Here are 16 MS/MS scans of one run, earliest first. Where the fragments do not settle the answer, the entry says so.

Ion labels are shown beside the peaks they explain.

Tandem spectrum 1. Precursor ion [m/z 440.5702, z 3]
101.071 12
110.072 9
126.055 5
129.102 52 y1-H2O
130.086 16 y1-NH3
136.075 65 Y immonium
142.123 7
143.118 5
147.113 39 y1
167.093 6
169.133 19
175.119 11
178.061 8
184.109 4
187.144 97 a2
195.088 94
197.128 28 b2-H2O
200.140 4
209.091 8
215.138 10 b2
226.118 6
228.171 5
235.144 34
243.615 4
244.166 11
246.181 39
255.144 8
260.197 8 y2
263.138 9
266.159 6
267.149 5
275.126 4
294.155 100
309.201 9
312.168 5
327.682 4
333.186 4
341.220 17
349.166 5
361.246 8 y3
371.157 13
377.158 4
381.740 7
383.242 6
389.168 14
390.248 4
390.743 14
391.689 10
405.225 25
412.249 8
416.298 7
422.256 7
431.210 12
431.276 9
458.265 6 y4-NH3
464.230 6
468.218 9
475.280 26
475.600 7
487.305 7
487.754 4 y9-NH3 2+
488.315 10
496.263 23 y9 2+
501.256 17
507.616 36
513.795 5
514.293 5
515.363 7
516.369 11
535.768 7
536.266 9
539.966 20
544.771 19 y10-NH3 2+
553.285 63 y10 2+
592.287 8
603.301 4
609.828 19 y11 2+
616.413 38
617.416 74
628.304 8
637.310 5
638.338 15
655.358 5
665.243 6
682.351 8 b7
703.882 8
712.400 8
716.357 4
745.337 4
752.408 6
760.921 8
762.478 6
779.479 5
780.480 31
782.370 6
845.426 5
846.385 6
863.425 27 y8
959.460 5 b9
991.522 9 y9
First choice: TINKN(-nh3)GAYNTLK
Conf.: fair
Alternatives: none

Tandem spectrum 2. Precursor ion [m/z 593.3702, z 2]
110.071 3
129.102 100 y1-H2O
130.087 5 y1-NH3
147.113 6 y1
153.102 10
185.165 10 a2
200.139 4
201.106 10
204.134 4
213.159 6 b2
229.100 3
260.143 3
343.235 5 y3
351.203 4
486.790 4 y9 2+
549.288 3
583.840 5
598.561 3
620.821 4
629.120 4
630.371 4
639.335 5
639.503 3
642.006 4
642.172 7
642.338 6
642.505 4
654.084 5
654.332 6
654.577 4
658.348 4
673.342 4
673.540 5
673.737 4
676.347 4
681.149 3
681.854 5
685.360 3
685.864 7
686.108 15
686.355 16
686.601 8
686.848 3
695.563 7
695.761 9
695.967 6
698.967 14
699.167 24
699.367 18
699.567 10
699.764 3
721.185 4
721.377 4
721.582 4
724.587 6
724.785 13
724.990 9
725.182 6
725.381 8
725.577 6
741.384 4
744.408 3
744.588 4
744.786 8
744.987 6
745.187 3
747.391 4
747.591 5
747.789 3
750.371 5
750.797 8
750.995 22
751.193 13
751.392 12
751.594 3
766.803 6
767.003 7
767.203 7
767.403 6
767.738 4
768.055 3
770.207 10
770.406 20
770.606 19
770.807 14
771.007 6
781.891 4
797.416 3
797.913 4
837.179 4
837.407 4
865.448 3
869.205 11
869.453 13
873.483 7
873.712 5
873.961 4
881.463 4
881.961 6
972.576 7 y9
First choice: VIVDKSTVPVK via the M+1 peak
Conf.: speculative
Alternatives: none

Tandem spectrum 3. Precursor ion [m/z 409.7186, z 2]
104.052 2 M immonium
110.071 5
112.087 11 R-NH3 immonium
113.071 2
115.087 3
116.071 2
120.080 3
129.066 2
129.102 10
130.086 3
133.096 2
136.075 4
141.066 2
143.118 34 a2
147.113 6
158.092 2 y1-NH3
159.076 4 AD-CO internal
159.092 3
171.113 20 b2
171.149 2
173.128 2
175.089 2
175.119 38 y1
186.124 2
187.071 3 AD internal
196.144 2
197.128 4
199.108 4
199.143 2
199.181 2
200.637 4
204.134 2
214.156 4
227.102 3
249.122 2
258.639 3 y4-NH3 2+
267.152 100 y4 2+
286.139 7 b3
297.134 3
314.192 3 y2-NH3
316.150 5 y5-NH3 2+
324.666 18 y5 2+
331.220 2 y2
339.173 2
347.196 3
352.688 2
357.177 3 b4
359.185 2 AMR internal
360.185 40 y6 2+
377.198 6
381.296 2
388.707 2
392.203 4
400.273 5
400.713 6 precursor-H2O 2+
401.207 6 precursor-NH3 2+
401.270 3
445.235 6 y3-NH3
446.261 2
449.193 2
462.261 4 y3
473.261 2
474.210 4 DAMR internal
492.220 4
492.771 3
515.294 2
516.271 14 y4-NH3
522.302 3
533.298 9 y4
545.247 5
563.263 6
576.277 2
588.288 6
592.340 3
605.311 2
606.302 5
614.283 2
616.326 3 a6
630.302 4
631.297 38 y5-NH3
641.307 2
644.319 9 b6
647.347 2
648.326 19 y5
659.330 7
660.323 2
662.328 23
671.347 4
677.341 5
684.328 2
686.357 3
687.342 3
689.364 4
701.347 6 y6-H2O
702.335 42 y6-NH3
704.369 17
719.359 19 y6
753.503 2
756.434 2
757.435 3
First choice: VADAMRR
Conf.: firm
Alternatives: none
Chemical formula: C32H59N13O10S; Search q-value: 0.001; Source protein: Dihydrolipoamide acetyltransferase component of pyruvate dehydrogenase complex (Amuc_0885, B2UQI3); Order not shown by the fragments: none

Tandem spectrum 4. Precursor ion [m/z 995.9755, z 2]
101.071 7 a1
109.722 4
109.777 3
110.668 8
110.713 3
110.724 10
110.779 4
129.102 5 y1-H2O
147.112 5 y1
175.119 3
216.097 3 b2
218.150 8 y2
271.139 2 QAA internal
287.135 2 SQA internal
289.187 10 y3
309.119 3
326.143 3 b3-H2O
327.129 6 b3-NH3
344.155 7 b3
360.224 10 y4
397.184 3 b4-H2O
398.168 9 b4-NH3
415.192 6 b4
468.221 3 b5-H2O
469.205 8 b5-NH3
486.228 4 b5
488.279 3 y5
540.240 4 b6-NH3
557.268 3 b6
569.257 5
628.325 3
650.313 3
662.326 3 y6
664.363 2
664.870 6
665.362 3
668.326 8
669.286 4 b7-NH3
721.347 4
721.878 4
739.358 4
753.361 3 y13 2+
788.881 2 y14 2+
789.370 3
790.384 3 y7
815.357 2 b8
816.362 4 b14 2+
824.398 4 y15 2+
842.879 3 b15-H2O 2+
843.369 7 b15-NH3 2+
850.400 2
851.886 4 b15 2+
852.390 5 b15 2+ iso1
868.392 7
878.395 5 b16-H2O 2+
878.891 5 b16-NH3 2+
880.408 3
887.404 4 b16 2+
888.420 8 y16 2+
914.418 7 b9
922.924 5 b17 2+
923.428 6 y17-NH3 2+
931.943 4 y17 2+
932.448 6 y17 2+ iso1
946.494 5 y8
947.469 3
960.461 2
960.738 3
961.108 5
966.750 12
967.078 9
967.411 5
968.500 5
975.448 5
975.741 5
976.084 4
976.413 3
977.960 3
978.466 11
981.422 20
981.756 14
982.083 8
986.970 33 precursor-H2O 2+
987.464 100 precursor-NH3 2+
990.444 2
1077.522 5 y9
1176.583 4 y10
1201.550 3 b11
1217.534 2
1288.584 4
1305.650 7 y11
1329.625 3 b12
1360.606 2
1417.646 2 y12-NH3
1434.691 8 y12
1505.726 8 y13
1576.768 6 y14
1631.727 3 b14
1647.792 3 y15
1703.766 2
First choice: QSQAAAEEVMRQC(pam)QAAAK
Conf.: good
Alternatives: none
Chemical formula: C79H135N27O29S2; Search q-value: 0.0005; Source protein: Transcription termination/antitermination protein NusA (nusA, B2UQQ4); Order not shown by the fragments: none

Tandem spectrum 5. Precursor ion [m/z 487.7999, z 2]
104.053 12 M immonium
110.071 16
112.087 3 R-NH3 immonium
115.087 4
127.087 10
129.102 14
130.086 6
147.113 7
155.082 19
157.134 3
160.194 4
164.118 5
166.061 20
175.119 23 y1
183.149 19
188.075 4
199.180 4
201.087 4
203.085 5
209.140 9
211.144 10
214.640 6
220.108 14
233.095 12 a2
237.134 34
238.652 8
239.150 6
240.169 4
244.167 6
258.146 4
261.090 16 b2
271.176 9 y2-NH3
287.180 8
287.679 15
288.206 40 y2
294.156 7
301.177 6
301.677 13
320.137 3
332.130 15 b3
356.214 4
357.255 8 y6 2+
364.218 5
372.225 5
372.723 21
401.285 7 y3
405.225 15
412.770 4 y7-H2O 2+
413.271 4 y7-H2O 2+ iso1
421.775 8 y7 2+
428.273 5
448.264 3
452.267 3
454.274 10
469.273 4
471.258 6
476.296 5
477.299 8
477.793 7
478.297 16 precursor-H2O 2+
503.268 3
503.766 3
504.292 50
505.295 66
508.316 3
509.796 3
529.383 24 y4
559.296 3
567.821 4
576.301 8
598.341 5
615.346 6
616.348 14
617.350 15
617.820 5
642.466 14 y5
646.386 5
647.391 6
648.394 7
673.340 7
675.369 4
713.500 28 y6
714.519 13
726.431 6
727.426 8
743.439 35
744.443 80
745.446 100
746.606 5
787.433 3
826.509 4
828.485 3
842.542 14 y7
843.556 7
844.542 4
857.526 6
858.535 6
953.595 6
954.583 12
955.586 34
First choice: MEAIKIIR via the M+1 peak
Conf.: firm
Alternatives: none
Chemical formula: C43H80N12O11S; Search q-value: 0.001; Source protein: Methylated-DNA--protein-cysteine methyltransferase (Amuc_1567, B2ULK1); Order not shown by the fragments: none

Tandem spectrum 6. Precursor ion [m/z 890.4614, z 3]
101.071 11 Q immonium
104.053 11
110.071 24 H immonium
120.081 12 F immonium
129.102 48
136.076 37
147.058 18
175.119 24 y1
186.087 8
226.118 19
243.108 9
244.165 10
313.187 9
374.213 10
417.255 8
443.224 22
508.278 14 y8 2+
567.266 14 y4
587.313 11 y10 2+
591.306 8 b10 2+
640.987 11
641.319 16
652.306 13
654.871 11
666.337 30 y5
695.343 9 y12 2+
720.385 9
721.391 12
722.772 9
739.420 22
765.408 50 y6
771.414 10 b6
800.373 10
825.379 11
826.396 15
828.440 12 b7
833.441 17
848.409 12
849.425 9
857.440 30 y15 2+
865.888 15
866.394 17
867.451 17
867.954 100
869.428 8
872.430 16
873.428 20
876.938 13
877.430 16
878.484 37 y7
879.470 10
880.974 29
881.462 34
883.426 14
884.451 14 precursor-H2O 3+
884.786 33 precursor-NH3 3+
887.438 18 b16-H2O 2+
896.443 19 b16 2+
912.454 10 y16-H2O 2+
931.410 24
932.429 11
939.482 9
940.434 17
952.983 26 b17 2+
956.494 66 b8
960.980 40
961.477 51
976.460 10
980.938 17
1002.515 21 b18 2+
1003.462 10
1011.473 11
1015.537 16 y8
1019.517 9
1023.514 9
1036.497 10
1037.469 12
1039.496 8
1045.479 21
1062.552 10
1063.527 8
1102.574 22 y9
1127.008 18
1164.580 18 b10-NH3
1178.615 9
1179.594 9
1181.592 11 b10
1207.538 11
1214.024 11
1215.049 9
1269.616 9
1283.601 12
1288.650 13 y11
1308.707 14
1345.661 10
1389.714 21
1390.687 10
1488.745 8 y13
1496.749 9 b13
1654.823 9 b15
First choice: LREVSWGQPQVTDASHLVVFC(pam)AR
Conf.: fair
Alternatives: none

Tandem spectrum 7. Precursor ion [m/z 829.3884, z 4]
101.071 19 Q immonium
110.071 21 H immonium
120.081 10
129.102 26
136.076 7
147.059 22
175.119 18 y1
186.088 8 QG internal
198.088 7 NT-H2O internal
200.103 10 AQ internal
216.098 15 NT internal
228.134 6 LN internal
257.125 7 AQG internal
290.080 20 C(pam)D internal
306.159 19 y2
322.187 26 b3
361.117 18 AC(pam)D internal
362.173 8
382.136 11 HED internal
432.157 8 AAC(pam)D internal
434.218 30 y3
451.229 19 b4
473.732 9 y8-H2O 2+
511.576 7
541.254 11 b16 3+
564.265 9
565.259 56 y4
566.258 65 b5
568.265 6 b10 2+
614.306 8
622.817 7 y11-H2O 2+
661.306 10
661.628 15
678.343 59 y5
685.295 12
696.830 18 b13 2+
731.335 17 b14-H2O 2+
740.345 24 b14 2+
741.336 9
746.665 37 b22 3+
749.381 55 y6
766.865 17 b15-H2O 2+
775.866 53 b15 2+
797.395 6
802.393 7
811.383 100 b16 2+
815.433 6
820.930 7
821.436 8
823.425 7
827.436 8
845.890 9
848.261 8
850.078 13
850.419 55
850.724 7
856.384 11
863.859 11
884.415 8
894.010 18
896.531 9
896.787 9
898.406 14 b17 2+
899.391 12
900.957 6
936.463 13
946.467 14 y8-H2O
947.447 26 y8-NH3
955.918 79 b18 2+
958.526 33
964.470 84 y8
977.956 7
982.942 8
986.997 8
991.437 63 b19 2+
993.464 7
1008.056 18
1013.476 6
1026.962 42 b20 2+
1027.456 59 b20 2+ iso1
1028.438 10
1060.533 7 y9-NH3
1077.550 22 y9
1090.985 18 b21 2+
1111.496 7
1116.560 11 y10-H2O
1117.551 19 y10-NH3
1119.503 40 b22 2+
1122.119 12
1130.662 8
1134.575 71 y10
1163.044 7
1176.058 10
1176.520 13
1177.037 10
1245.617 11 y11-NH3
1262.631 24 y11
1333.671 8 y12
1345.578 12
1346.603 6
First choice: ALHEDPSNDRGSLSAAC(pam)DAAQGLNTALMQMR
Conf.: good
Alternatives: none
Chemical formula: C133H220N44O49S3; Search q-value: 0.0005; Source protein: Transcription antitermination protein NusB (nusB, B2UNF0); Order not shown by the fragments: A1-H3, P6-R10, G11-L13, N24-T25

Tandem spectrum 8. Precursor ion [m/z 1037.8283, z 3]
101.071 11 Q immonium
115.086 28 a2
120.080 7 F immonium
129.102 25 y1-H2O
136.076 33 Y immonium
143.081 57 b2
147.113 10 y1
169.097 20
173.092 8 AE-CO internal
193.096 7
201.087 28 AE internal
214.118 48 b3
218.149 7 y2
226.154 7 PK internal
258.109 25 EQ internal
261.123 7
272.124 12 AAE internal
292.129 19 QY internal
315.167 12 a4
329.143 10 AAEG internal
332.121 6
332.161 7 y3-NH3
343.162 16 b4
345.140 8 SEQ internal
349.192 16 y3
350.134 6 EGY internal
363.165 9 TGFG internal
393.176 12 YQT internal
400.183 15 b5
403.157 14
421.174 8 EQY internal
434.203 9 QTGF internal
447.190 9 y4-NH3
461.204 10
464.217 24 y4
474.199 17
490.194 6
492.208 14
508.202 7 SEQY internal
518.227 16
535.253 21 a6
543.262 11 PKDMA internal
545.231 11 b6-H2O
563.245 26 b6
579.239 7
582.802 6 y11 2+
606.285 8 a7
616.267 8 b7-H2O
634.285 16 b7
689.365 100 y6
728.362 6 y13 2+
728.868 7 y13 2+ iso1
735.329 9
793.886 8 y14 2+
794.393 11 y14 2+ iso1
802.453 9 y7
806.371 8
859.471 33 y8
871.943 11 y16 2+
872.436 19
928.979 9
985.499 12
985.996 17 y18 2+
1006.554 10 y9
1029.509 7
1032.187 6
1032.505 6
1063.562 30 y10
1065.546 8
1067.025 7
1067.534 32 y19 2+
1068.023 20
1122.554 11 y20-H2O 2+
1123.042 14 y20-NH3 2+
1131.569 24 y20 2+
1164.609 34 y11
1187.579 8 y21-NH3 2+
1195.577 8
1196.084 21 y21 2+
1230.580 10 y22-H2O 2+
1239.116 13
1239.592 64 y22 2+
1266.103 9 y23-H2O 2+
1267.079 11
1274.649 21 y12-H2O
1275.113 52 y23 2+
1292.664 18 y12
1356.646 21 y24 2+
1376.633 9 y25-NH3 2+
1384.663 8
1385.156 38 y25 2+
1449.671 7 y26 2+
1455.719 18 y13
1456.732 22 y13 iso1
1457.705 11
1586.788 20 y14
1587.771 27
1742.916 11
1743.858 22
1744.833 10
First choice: AAAEGYASEQYN(deam)LGVMYQTGFGLPKDMAK
Conf.: speculative
Alternatives: AAAEGYASEQYNLGVMYQ(deam)TGFGLPKDMAK (speculative); AAAEGYASEQ(deam)YNLGVMYQTGFGLPKDMAK (speculative)
Positional isomers that this scan does not fully resolve.

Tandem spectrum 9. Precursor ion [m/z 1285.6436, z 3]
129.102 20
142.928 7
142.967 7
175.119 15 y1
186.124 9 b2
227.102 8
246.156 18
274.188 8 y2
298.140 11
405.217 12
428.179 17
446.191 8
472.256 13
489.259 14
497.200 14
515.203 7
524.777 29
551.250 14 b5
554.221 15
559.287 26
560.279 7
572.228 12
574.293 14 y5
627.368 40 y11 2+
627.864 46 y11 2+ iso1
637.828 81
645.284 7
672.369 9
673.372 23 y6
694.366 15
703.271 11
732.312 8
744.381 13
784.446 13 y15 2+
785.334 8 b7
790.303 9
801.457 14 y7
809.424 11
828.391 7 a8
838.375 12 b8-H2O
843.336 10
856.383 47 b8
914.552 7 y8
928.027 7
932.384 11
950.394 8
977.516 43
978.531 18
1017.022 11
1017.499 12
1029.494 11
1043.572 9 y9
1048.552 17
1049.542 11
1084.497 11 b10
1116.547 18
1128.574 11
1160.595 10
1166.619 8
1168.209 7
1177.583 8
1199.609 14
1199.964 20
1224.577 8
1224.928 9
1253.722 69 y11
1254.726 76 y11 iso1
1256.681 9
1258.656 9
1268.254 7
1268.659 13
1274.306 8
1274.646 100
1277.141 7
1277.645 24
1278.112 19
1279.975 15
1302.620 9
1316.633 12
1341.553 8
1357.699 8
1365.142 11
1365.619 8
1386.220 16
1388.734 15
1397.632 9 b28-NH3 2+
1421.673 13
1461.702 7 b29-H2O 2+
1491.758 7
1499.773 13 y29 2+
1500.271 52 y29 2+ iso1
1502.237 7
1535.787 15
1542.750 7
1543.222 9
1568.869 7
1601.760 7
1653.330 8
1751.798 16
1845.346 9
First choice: GKSYDSFAPMGPTFISADELGDGSGIPLELKVNGEVR via the M+1 peak
Conf.: good
Alternatives: none
Chemical formula: C170H265N43O57S; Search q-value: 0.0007; Source protein: 5-oxopent-3-ene-1,2,5-tricarboxylate decarboxylase (Amuc_0064, B2ULC0); Order not shown by the fragments: G1-K2, S3-D5, S6-F7, P9-M10, G11-D22, G23-I26, P27-L28, N33-E35

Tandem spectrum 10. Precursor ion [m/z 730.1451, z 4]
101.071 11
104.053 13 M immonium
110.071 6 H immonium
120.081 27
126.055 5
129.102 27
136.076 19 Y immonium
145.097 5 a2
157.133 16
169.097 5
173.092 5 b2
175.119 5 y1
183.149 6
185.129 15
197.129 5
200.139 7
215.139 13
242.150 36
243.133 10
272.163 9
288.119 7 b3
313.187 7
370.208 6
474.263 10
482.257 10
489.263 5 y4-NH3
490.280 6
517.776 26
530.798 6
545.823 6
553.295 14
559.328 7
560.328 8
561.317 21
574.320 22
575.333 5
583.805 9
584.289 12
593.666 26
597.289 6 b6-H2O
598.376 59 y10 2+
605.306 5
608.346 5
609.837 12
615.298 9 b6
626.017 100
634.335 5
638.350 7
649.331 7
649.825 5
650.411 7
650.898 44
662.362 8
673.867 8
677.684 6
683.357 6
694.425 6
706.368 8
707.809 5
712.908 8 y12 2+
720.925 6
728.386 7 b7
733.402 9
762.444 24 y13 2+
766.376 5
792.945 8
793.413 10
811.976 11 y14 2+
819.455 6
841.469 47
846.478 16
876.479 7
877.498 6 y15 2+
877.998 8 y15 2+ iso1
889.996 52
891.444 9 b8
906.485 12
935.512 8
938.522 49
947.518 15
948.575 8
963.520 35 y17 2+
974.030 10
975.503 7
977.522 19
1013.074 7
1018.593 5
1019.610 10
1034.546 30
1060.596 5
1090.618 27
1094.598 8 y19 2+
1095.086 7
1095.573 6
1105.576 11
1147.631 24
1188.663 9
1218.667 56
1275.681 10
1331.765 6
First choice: TADVDIIYVGDMVVNDPPRLILPHPR via the M+2 peak
Conf.: good
Alternatives: none
Chemical formula: C131H211N35O38S; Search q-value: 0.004; Source protein: 2-amino-4-hydroxy-6-hydroxymethyldihydropteridine pyrophosphokinase (Amuc_0256, B2UMF0); Order not shown by the fragments: T1-A2, V4-I6, G10-D11, N15-D16, P17-P25

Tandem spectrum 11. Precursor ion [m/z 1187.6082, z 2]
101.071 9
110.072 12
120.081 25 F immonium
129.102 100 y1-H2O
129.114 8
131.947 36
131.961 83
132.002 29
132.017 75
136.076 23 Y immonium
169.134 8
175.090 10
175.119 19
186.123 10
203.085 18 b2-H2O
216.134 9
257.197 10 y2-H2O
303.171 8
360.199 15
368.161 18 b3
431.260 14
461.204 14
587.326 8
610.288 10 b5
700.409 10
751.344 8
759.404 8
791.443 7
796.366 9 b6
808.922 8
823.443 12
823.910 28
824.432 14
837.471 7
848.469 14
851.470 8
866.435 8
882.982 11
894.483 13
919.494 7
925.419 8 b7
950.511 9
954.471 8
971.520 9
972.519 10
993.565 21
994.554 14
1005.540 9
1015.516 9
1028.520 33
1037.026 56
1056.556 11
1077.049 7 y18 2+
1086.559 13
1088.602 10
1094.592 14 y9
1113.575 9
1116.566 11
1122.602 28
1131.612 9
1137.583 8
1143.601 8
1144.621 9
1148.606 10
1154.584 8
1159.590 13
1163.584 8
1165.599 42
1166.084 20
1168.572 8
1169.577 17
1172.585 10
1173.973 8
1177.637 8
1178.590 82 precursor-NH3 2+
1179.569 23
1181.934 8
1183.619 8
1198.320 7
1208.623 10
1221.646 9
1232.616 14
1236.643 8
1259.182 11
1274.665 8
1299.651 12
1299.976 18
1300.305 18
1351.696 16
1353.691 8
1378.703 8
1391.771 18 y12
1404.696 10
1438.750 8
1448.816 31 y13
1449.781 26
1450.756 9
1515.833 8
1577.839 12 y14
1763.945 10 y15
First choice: YGFLEWEGPTVEATELYLKK via the M+1 peak
Conf.: good
Alternatives: none
Chemical formula: C113H165N23O33; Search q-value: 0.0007; Source protein: Histidine--tRNA ligase (Amuc_1397, B2UKU8); Order not shown by the fragments: Y1-G2, L4-E5, P9-V11, E12-K20

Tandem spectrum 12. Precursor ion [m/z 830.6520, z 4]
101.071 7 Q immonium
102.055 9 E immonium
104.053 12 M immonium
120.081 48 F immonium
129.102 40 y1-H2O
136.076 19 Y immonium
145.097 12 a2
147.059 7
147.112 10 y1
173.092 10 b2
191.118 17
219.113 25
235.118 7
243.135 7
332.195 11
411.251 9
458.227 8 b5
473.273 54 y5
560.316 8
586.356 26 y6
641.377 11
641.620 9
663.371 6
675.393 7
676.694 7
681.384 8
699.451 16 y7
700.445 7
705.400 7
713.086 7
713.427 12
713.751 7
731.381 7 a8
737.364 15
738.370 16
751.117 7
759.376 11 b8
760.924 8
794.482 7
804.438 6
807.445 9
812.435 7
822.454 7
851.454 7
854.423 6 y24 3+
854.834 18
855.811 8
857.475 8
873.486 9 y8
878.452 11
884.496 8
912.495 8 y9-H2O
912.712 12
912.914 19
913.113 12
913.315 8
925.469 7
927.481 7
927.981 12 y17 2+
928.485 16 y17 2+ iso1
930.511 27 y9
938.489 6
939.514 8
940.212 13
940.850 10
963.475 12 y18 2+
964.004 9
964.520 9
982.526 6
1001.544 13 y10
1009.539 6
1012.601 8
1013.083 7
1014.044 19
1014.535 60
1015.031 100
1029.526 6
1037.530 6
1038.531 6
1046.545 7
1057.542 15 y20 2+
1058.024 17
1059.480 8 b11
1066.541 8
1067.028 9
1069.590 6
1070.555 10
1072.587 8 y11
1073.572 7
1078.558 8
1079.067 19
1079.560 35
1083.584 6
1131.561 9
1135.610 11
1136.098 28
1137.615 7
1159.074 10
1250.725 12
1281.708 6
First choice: ATGEVMGIADNFGMAYYKAQEAAGC(pam)ILPTAGK
Conf.: tentative
Alternatives: none

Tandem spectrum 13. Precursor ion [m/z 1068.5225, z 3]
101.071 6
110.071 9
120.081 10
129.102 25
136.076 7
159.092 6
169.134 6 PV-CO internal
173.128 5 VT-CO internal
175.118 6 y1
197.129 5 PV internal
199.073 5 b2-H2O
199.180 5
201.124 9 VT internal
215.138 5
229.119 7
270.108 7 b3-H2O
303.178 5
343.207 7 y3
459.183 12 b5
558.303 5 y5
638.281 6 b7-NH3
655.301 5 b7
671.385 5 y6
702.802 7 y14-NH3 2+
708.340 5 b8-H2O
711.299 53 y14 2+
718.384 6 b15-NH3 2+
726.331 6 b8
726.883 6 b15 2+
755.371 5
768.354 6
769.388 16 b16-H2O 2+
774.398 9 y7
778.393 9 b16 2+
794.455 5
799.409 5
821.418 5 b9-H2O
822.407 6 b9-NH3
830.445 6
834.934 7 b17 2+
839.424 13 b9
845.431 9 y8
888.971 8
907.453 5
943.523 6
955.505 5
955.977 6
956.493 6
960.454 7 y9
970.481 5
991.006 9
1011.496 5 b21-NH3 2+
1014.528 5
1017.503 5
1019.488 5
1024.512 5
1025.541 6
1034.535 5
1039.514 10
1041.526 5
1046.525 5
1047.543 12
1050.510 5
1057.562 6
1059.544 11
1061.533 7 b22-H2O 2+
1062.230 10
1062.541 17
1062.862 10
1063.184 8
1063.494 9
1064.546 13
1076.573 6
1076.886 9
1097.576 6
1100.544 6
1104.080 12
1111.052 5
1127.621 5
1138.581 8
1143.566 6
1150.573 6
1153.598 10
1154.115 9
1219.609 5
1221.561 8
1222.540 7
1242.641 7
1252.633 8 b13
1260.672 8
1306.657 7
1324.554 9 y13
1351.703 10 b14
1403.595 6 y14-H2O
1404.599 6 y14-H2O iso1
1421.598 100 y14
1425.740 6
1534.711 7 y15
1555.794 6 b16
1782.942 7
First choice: DTAGNPVALGDKIVTCIIPCGTCDACLNTPAR via the M+1 peak
Conf.: firm
Alternatives: none
Chemical formula: C133H224N38O45S4; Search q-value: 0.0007; Source protein: Alcohol dehydrogenase zinc-binding domain protein (Amuc_2116, B2UPP7); Order not shown by the fragments: D1-N5, P6-V7, G10-I13, C20-C23, N28-T29, P30-A31

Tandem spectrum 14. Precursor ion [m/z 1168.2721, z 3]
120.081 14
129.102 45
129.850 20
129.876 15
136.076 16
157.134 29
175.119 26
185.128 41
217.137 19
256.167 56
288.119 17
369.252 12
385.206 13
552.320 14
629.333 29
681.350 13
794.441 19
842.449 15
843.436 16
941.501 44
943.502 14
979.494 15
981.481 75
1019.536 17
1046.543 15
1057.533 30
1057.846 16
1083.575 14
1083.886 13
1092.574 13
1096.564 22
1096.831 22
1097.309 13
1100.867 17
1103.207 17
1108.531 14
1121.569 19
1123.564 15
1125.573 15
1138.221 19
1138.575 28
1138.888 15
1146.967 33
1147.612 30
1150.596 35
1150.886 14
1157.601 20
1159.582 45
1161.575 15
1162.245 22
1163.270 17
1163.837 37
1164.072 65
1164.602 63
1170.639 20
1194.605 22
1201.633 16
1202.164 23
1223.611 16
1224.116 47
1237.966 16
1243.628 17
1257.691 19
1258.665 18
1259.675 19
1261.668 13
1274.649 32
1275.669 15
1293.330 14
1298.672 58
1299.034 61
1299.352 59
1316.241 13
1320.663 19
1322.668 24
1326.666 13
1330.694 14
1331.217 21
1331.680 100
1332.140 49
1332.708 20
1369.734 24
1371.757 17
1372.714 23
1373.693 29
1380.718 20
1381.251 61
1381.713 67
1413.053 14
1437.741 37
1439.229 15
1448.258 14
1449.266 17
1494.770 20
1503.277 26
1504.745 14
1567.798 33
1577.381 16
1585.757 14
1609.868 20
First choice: no reliable match

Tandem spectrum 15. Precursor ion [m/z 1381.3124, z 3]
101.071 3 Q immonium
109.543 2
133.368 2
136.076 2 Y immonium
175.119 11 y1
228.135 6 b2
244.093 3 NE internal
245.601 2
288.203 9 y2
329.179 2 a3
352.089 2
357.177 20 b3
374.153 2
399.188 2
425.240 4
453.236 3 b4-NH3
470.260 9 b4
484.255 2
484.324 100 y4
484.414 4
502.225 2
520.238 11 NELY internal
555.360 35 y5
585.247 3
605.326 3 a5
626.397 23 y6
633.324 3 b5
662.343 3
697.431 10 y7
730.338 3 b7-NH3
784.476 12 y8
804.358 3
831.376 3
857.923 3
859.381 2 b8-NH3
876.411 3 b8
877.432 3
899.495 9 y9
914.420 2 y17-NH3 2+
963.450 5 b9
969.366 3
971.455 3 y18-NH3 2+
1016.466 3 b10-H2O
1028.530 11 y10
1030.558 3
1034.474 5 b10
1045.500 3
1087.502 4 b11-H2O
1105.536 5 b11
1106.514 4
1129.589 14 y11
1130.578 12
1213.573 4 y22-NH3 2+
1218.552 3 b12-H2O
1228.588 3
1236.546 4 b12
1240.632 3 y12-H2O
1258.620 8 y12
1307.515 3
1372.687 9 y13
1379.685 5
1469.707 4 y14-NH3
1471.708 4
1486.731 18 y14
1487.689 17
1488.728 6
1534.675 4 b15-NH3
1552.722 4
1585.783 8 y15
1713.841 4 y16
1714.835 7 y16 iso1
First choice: INELYGGESAAMSDLM(ox)QELNNMQVNNETEDSAAAPVIR via the M+1 peak
Conf.: tentative
Alternatives: INELYGGESAAMSDLMQELNNM(ox)QVNNETEDSAAAPVIR via the M+1 peak (tentative)
Positional isomers that this scan does not fully resolve.

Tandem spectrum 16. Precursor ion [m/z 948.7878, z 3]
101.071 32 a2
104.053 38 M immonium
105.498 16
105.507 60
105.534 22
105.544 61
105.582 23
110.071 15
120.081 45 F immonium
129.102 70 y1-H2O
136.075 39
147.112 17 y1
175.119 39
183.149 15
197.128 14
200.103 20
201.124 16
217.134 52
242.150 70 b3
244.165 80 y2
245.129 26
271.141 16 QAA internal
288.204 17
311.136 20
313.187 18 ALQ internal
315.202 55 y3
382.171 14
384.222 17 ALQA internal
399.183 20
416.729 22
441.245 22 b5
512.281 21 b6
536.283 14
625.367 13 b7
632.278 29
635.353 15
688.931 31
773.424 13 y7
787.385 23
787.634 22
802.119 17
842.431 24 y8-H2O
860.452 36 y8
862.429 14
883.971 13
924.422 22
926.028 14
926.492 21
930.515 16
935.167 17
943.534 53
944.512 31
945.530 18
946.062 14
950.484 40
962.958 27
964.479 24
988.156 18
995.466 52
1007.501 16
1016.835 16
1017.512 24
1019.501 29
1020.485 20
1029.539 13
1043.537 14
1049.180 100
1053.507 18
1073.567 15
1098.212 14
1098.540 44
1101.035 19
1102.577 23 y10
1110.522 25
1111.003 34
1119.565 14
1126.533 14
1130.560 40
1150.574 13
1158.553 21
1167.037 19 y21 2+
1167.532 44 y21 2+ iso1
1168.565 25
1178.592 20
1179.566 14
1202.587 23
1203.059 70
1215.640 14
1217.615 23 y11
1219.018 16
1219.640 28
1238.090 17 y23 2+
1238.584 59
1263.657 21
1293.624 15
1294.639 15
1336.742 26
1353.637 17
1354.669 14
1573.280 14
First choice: GALQAAIDESSINSTFDELSDMVIAPK and a sodium ion in place of a proton (+21.982 Da), position not fixed by the fragments
Conf.: tentative
Alternatives: none

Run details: Sample species: Akkermansia muciniphila ATCC BAA-835. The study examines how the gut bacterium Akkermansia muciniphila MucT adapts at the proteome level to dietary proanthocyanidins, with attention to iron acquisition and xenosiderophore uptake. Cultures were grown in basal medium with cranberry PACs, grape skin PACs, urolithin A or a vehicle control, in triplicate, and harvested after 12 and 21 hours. Conditions of this sample: strain: MucT (ATCC BAA-835); material: cells; medium: basal medium; treatment: vehicle control; time: 21 h. The proteins had been digested by trypsin. MS2 spectra: HCD, acquired on Orbitrap Exploris 480.